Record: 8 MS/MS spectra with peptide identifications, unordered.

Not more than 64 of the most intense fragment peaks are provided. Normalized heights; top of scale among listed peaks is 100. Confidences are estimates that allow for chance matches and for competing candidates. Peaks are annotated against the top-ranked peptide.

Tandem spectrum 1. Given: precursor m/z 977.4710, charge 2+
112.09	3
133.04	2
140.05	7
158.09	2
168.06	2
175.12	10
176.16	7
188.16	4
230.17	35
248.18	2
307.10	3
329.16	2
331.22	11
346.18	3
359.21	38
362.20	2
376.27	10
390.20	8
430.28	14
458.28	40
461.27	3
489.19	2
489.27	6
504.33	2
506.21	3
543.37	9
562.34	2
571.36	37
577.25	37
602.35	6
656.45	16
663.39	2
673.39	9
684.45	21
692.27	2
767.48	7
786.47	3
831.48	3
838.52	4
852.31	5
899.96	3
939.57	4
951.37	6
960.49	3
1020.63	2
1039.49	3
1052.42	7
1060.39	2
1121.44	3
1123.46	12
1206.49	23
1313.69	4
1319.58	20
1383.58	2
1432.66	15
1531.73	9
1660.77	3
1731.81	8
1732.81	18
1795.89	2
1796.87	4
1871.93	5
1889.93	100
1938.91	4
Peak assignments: y_1 = 175.12, y_3 = 346.18, y_4 = 506.21, y_5 = 577.25, y_6 = 692.27, y_7 = 852.31, y_8 = 951.37, y_9 = 1052.42, y_10 = 1123.46, y_12 = 1383.58, b_1 = 359.21, b_2 = 458.28, b_3 = 571.36, b_4 = 684.45, b_5 = 831.48, y_1-NH3 = 158.09, y_3-NH3 = 329.16, y_4-NH3 = 489.19, y_11-CH4SO = 1206.49, y_12-CH4SO = 1319.58, y_13-CH4SO = 1432.66, y_14-CH4SO = 1531.73, b_5-CH4SO = 767.48, b_6-CH4SO = 838.52, b_7-CH4SO = 939.57, b_10-CH4SO = 1313.69, a_1 = 331.22, a_2 = 430.28, a_3 = 543.37, a_4 = 656.45, Imm-R-NH3 = 112.09, Imm-C(cam) = 133.04, intact tag = 230.17
Assignment: [+229.1629]-EVIIM[+15.9949]ATVC[+57.0215]DAC[+57.0215]GNR (prob. 99%)
Modified residues: a TMT 6/10/11-plex tag on the N-terminus, oxidation on M5, carbamidomethylation on C9 and carbamidomethylation on C12
Monoisotopic mass: 1952.9321 Da
Precursor error: -2.4 ppm
Share of listed intensity explained: 63%
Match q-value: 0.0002
Protein: Zinc finger ZPR1-type domain-containing protein (NEMVEDRAFT_v1g186301, A7S6J5)

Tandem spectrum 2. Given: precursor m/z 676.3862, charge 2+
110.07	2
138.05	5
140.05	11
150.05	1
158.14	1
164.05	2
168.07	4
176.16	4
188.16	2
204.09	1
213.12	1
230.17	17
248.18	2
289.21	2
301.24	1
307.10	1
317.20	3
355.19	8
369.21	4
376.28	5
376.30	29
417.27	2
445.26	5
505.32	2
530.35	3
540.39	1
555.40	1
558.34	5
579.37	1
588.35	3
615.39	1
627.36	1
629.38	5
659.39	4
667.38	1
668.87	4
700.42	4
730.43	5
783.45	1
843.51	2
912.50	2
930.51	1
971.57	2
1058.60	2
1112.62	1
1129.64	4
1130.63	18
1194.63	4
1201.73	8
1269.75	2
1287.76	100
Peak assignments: y_1 = 376.28, y_2 = 505.32, b_1 = 317.20, b_2 = 445.26, b_3 = 558.34, b_4 = 629.38, b_5 = 700.42, y_3-CH4SO = 588.35, y_4-CH4SO = 659.39, y_5-CH4SO = 730.43, y_6-CH4SO = 843.51, y_7-CH4SO = 971.57, b_6-CH4SO = 783.45, b_7-CH4SO = 912.50, a_1 = 289.21, a_2 = 417.27, a_3 = 530.35, precursor-H2O^2 = 667.38, intact tag = 230.17
Assignment: [+229.1629]-SQLAAM[+15.9949]EK[+229.1629] (prob. 90%)
Modified residues: a TMT 6/10/11-plex tag on the N-terminus, oxidation on M6 and a TMT 6/10/11-plex tag on K8
Monoisotopic mass: 1350.7583 Da
Precursor error: -0.3 ppm
Share of listed intensity explained: 25%
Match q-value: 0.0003
Protein: Neural proliferation differentiation and control protein 1 (NEMVEDRAFT_v1g245479, A7SIF2)

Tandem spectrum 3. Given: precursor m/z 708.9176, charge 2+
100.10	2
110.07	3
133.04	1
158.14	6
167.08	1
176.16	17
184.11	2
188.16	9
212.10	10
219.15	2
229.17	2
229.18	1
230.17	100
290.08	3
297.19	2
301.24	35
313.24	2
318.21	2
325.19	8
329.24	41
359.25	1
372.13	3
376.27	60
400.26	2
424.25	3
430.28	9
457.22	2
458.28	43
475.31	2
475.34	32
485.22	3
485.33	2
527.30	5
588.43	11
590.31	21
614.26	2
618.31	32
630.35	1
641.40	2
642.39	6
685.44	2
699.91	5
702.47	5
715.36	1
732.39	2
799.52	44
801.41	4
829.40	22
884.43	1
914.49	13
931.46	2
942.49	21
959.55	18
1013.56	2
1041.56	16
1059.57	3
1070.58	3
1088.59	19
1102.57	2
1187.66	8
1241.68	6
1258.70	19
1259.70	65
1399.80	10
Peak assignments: y_1 = 376.27, y_2 = 475.34, y_3 = 588.43, y_4 = 702.47, y_5 = 799.52, y_5^2 = 400.26, y_6 = 959.55, y_7 = 1088.59, b_1 = 329.24, b_2 = 458.28, b_3 = 618.31, b_4 = 715.36, b_5 = 829.40, b_6 = 942.49, b_7 = 1041.56, y_1-NH3 = 359.25, y_4-NH3 = 685.44, y_7-H2O = 1070.58, a_1 = 301.24, a_2 = 430.28, a_3 = 590.31, a_5 = 801.41, a_6 = 914.49, a_7 = 1013.56, precursor-H2O^2 = 699.91, int. PN-CO = 184.11, int. PN = 212.10, int. EC[+57.0215] = 290.08, int. PNI = 325.19, int. C[+57.0215]PN = 372.13, int. PNIV = 424.25, int. C[+57.0215]PNI = 485.22, Imm-C(cam) = 133.04, intact tag = 230.17
Assignment: [+229.1629]-VEC[+57.0215]PNIVK[+229.1629] (prob. 99%)
Modified residues: a TMT 6/10/11-plex tag on the N-terminus, carbamidomethylation on C3 and a TMT 6/10/11-plex tag on K8
Monoisotopic mass: 1415.8212 Da
Precursor error: -0.4 ppm
Share of listed intensity explained: 76%
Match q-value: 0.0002
Protein: ShKT domain-containing protein (NEMVEDRAFT_v1g208550, A7S8T6)

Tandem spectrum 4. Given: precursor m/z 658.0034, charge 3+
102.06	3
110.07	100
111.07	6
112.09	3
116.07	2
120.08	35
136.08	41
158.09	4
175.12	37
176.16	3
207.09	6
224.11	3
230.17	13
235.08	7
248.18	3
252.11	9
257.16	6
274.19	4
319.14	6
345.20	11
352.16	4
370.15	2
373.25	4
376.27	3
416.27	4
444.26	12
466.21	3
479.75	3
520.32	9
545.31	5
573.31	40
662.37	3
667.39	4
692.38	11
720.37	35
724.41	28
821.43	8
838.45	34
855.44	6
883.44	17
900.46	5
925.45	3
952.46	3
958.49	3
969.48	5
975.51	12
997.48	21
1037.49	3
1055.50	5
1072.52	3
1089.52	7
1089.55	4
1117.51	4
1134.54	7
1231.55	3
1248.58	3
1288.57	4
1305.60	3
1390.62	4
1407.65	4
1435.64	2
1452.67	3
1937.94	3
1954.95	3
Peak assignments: y_1 = 175.12, y_2 = 274.19, y_3 = 373.25, y_4 = 520.32, y_5 = 667.39, y_6 = 724.41, y_7 = 838.45, y_8 = 975.51, y_9 = 1089.55, b_1 = 345.20, b_2 = 444.26, b_3 = 573.31, b_4 = 720.37, b_5 = 883.44, b_6 = 997.48, b_7 = 1134.54, b_8 = 1248.58, b_9 = 1305.60, b_10 = 1452.67, y_1-NH3 = 158.09, y_2-NH3 = 257.16, y_7-NH3 = 821.43, y_8-NH3 = 958.49, y_8-NH3^2 = 479.75, y_9-NH3 = 1072.52, b_7-NH3 = 1117.51, b_8-NH3 = 1231.55, b_9-NH3 = 1288.57, b_10-NH3 = 1435.64, a_2 = 416.27, a_3 = 545.31, a_4 = 692.38, a_5 = 855.44, a_6 = 969.48, int. NH-CO = 224.11, int. NH = 252.11, int. NGF = 319.14, int. GFF = 352.16, int. NGFF = 466.21, Imm-E = 102.06, Imm-H = 110.07, Imm-R-NH3 = 112.09, Imm-F = 120.08, Imm-Y = 136.08, intact tag = 230.17, Imm-H M+1 = 111.07
Assignment: [+229.1629]-DVEFYNHNGFFVVR (prob. 99%)
Modified residues: a TMT 6/10/11-plex tag on the N-terminus
Monoisotopic mass: 1970.9842 Da
Precursor error: +2.1 ppm
Share of listed intensity explained: 90%
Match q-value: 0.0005
Protein: phytanoyl-CoA dioxygenase (NEMVEDRAFT_v1g236889, A7S3H7)

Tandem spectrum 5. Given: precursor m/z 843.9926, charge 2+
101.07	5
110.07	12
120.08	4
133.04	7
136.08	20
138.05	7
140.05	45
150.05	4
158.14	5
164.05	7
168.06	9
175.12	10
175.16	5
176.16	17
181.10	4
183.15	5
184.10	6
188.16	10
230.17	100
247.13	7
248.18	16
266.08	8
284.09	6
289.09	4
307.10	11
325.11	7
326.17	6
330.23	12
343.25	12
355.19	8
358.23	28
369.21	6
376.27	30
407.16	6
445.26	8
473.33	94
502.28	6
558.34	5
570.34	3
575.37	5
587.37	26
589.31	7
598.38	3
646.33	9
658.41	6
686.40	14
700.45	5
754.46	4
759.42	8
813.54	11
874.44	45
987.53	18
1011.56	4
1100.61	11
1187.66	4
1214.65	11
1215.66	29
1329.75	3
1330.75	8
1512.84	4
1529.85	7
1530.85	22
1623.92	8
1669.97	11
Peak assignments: y_1 = 376.27, y_2 = 473.33, y_3 = 587.37, y_4 = 700.45, y_5 = 813.54, y_11 = 1329.75, b_1 = 358.23, b_2 = 445.26, b_3 = 502.28, b_4 = 589.31, b_5 = 646.33, b_6 = 759.42, b_7 = 874.44, b_8 = 987.53, b_9 = 1100.61, b_10 = 1214.65, y_3-NH3 = 570.34, a_1 = 330.23, Imm-Q = 101.07, intact tag = 230.17
Assignment: [+229.1629]-QSGSGLDLINPK[+229.1629] (prob. 99%)
Modified residues: a TMT 6/10/11-plex tag on the N-terminus and a TMT 6/10/11-plex tag on K12
Monoisotopic mass: 1685.9718 Da
Precursor error: -0.7 ppm
Share of listed intensity explained: 52%
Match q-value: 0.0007
Protein: Copine-3 (NEMVEDRAFT_v1g168144, A7S9X6)

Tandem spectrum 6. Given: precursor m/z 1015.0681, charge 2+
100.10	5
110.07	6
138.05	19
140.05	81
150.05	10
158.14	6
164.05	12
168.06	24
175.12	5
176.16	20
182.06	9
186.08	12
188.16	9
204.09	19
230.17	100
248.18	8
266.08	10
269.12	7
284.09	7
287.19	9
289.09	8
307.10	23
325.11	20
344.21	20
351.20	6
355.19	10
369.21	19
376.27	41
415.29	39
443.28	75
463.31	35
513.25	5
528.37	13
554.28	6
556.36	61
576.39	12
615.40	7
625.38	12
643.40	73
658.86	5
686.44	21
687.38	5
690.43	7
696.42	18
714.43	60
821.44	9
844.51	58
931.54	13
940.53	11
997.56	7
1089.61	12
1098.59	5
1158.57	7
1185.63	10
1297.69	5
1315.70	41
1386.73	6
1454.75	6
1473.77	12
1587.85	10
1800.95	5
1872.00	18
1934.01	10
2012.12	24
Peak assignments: y_1 = 376.27, y_2 = 463.31, y_3 = 576.39, y_4 = 690.43, y_6 = 844.51, y_7 = 931.54, y_9 = 1089.61, y_11 = 1315.70, y_12 = 1386.73, y_13 = 1473.77, b_1 = 287.19, b_2 = 344.21, b_3 = 443.28, b_4 = 556.36, b_5 = 643.40, b_6 = 714.43, b_8 = 940.53, b_9 = 997.56, b_10 = 1098.59, b_11 = 1185.63, y_11-H2O = 1297.69, b_5-H2O = 625.38, b_6-H2O = 696.42, a_3 = 415.29, a_4 = 528.37, a_5 = 615.40, a_6 = 686.44, int. PGN = 269.12, int. ISAP = 369.21, intact tag = 230.17
Assignment: [+229.1629]-GGVISAPEGTSPGNLSK[+229.1629] (prob. 99%)
Modified residues: a TMT 6/10/11-plex tag on the N-terminus and a TMT 6/10/11-plex tag on K17
Monoisotopic mass: 2028.1257 Da
Precursor error: -2.0 ppm
Share of listed intensity explained: 65%
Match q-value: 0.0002
Protein: VWFA domain-containing protein (NEMVEDRAFT_v1g207953, A7S7E3)

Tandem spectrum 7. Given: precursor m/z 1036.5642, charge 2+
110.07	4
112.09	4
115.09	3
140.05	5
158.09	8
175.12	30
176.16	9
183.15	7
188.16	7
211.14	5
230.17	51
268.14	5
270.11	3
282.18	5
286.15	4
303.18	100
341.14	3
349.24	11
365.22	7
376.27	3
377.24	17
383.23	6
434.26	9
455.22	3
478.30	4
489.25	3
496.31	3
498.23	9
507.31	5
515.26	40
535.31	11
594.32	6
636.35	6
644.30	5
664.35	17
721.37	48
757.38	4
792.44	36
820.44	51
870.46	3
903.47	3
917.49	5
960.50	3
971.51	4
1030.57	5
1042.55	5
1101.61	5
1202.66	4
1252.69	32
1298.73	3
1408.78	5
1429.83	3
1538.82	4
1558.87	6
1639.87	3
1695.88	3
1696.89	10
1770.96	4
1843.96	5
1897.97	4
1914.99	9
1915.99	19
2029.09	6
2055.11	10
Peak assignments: y_1 = 175.12, y_3 = 303.18, y_5 = 515.26, y_6 = 644.30, y_7 = 757.38, y_8 = 870.46, y_9 = 971.51, y_10 = 1042.55, y_12 = 1252.69, y_14 = 1408.78, y_17 = 1695.88, b_1 = 377.24, b_2 = 434.26, b_3 = 535.31, b_4 = 664.35, b_5 = 721.37, b_6 = 820.44, b_7 = 917.49, b_8 = 1030.57, b_9 = 1101.61, b_10 = 1202.66, y_1-NH3 = 158.09, y_3-NH3 = 286.15, y_5-NH3 = 498.23, a_1 = 349.24, a_3 = 507.31, a_4 = 636.35, a_6 = 792.44, int. PI-CO = 183.15, int. PI = 211.14, int. PDG = 270.11, int. PIA = 282.18, int. PDGA = 341.14, int. PIAT = 383.23, int. PIATI = 496.31, Imm-R-NH3 = 112.09, intact tag = 230.17
Assignment: [+229.1629]-FGTEGVPIATIIEPDGAR (prob. 99%)
Modified residues: a TMT 6/10/11-plex tag on the N-terminus
Monoisotopic mass: 2071.1153 Da
Precursor error: -0.7 ppm
Share of listed intensity explained: 79%
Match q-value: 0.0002
Protein: Cation-transporting P-type ATPase N-terminal domain-containing protein (NEMVEDRAFT_v1g166011, A7S3I0)

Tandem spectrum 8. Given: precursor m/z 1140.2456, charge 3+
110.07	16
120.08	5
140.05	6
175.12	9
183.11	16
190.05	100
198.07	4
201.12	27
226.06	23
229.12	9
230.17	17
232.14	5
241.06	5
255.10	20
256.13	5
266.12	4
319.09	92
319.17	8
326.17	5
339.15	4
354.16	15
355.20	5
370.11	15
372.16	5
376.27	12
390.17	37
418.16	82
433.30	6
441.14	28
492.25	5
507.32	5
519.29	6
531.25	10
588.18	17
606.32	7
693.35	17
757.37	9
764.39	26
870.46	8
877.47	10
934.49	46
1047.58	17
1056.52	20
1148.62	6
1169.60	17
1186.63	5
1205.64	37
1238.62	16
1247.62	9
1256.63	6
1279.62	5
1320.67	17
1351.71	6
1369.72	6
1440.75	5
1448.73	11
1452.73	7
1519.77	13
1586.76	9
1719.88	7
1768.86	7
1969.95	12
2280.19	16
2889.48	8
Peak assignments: y_1 = 175.12, y_2 = 232.14, y_3 = 319.17, y_5 = 519.29, y_6 = 606.32, y_7 = 693.35, y_8 = 764.39, y_9 = 877.47, y_10 = 934.49, y_11 = 1047.58, y_12 = 1148.62, y_13 = 1205.64, y_14 = 1320.67, y_15 = 1448.73, y_16 = 1519.77, y_18 = 1719.88, b_1 = 190.05, b_2 = 319.09, b_3 = 418.16, b_4 = 531.25, b_14 = 1586.76, b_2-CH4SO = 255.10, b_3-CH4SO = 354.16, b_16-H2O = 1768.86, a_3 = 390.17, int. IS-H2O = 183.11, int. IS = 201.12, int. EV = 229.12, int. PSA = 256.13, int. HQ = 266.12, int. PSAV = 355.20, int. PSAVH = 492.25, Imm-H = 110.07
Assignment: [+42.0106]-M[+15.9949]EVLPSAVHQHIDAISLAQDGTLGLASSSLSGR (prob. 99%)
Modified residues: acetylation on the N-terminus and oxidation on M1
Monoisotopic mass: 3417.7198 Da
Precursor error: -1.4 ppm
Share of listed intensity explained: 69%
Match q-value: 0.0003

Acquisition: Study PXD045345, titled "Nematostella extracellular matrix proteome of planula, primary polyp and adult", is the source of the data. Sample from Nematostella vectensis. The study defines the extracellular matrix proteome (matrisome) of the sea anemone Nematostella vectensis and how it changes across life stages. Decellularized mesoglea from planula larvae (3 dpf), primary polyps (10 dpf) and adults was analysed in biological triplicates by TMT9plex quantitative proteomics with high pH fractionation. Digestion: trypsin. Spectra were acquired on Q Exactive.